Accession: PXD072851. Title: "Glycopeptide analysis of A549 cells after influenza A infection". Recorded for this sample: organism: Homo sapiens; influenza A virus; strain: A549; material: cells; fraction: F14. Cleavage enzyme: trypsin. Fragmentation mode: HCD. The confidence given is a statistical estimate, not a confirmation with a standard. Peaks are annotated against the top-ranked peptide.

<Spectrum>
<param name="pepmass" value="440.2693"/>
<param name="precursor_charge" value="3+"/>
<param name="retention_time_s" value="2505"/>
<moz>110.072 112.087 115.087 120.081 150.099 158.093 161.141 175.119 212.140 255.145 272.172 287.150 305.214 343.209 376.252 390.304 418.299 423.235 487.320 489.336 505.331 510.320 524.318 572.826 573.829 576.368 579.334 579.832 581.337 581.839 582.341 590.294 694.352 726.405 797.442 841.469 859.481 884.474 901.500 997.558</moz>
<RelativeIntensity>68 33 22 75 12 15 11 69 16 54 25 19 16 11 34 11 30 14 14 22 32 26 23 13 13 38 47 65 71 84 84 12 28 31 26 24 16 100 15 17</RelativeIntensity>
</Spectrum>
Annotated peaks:
* 175.119 = y1
* 272.172 = y2
* 343.209 = y3
* 901.500 = y8
* 418.299 = b1
* 505.331 = b2
* 576.368 = b3
* 524.318 = b7^2
* 158.093 = y1-NH3
* 255.145 = y2-NH3
* 423.235 = y4-NH3
* 579.334 = y5-NH3
* 726.405 = y6-NH3
* 797.442 = y7-NH3
* 884.474 = y8-NH3
* 487.320 = b2-H2O
* 390.304 = a1
* 112.087 = Imm-R-NH3
* 120.081 = Imm-F
* 305.214 = cleaved tag
Top candidate: (+304.21)-LSAFRPAPR
P(correct): 99%
Elemental formula: C54[13C]7H100N16[15N]2O14
Bonds covered: 6 of 8
Precursor neutral mass: 1317.786 Da